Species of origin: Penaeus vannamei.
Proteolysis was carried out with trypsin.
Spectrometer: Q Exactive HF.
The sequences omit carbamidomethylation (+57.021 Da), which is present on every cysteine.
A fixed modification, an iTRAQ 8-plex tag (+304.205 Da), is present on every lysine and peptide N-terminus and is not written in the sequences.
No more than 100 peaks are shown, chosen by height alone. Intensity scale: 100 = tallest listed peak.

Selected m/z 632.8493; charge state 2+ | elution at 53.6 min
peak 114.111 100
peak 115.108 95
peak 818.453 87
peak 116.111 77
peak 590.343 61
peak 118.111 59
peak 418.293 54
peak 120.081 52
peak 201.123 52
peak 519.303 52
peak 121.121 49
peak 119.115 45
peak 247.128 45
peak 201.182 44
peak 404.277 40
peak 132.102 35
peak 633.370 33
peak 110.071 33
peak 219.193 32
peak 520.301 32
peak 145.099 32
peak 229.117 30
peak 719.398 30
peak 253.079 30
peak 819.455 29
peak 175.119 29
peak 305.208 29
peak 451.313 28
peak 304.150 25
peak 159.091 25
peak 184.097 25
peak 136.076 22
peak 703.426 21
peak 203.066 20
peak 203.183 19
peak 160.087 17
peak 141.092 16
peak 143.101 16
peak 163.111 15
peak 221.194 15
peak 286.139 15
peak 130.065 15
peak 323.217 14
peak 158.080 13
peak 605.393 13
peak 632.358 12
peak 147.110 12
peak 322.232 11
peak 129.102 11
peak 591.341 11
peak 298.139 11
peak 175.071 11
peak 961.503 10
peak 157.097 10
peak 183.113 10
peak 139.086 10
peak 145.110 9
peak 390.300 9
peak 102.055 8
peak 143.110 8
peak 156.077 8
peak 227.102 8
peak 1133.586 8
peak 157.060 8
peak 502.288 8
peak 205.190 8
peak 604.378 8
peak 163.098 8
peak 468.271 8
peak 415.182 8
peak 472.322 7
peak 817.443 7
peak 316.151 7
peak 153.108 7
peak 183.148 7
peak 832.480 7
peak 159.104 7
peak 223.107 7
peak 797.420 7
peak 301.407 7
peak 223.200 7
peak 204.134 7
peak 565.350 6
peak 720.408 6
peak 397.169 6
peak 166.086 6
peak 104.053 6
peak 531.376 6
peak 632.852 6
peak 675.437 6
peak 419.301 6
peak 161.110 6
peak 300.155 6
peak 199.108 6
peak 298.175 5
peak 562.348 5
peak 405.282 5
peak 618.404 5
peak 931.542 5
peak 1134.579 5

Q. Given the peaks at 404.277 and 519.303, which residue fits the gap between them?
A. The two peaks differ by 115.026; this matches aspartate (D), residue mass 115.027.

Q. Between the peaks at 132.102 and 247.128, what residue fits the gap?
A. Spacing 115.026 -> aspartate (D), residue mass 115.027.

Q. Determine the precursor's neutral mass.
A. 1263.684 Da. Working: subtract the proton mass 1.00728 from the m/z, then multiply by 2.

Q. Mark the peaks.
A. y1 +I (132.102), y2 +D (247.128), b1 +V (404.277), b2 +D (519.303), b3 +A (590.343), b4 +I (703.426), b5 +D (818.453), b6 +L (931.542), b8 +SD (1133.586), y2-18 (229.117), y3-18 (316.151), a3 (562.348), precursor(2+) (632.852), internal DAI (300.155), internal DAID (415.182), reporter (114.111), reporter (115.108), reporter (116.111), reporter (118.111), reporter (119.115), reporter (121.121), b1 13C (405.282), b2 13C (520.301), b3 13C (591.341), b5 13C (819.455)

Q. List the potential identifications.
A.
1. VDAIDLSDI - very high

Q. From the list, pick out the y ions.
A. y1 and y2.

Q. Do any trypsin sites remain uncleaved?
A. None.